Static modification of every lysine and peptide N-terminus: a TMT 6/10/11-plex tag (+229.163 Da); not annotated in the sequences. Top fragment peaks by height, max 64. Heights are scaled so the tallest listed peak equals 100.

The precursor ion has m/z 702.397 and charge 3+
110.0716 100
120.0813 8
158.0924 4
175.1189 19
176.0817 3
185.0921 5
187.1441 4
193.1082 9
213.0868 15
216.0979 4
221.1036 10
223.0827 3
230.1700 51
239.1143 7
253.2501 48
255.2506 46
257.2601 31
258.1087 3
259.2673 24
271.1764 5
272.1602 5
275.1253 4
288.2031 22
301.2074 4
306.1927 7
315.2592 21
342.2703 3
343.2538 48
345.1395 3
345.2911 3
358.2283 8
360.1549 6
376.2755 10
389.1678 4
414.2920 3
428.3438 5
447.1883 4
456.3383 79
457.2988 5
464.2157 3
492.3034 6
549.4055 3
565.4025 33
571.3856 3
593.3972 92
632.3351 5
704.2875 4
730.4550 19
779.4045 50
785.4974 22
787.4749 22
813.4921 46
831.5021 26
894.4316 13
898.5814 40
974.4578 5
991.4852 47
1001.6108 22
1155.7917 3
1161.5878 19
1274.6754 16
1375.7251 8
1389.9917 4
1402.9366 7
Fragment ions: 110.0716 imm H | 593.3972 b3 | 456.3383 b2 | 230.1700 intact tag | 779.4045 y6 | 343.2538 b1 | 991.4852 y8 | 813.4921 b5-H2O | 565.4025 a3 | 831.5021 b5 | 1001.6108 b7 | 288.2031 y2 | 315.2592 a1 | 730.4550 b4 | 175.1189 y1 | 1161.5878 y10 | 1274.6754 y11 | 213.0868 internal PD | 894.4316 y7 | 221.1036 internal HT-H2O | 120.0813 imm F | 1375.7251 y12 | 239.1143 internal HT | 360.1549 internal PDF | 492.3034 b7-H2O^2 | 632.3351 y5 | 271.1764 y2-NH3 | 428.3438 a2 | 185.0921 internal PD-CO | 974.4578 y8-NH3 | 272.1602 internal TIG | 216.0979 internal SQ | 275.1253 internal HH | 158.0924 y1-NH3 | 704.2875 internal PDFSQE | 447.1883 internal PDFS | 345.1395 internal SQE | 258.1087 internal QE
Best hit: ILHHTIGLPDFSQELR
Assignment confidence: very strong, 99%
Modifications: only the fixed ones
Molecular formula: C93[13C]4H154N25[15N]O26
Monoisotopic mass: 2104.1632 Da
Bond coverage: 13 of 15
Residues the ladder does not order: S12-E14

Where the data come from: The biological source of the sample is Lathyrus oleraceus subsp. oleraceus. Sample details: material: seed protein isolate. Proteins were digested with trypsin. Run on Q Exactive.